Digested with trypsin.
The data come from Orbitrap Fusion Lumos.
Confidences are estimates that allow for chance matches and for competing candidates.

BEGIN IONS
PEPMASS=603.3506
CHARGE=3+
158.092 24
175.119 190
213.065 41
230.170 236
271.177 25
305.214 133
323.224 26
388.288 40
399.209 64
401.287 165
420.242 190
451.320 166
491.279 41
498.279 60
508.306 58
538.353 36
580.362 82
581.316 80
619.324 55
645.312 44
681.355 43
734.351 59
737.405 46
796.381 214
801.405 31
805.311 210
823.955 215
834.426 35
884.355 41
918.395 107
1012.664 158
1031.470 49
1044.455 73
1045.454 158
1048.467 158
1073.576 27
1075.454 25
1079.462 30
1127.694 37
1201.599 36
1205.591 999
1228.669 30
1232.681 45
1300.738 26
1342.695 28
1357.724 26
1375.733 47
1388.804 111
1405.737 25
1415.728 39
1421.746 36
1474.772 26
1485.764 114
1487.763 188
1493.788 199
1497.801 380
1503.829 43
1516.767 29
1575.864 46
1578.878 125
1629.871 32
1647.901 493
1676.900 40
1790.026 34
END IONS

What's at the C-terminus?
The residue is lysine (K).

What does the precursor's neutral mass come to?
The m/z less the proton mass (1.00728), all multiplied by 3, is 1807.030 Da.

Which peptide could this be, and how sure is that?
(tmtpro)-DAW(kyn)DK(tmtpro)EK(tmtpro) - fairly confident, 90%

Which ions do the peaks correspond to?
{"y1 +K(tmtpro)": 451.320, "y2 +E": 580.362, "y3 +K(tmtpro)": 1012.664, "y4 +D": 1127.694, "y6 +AW(kyn)": 1388.804, "b1 +(tmtpro)-D": 420.242, "b2 +A": 491.279, "b3 +W(kyn)": 681.355, "b4 +D": 796.381, "b6 +K(tmtpro)E": 1357.724, "y5-17": 1300.738, "whole tag": 305.214}

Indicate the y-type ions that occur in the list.
y1, y2, y3, y4 and y6.

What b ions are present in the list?
b1, b2, b3, b4 and b6.

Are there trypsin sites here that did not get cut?
The missed-cleavage count is 1, with no cut after K5.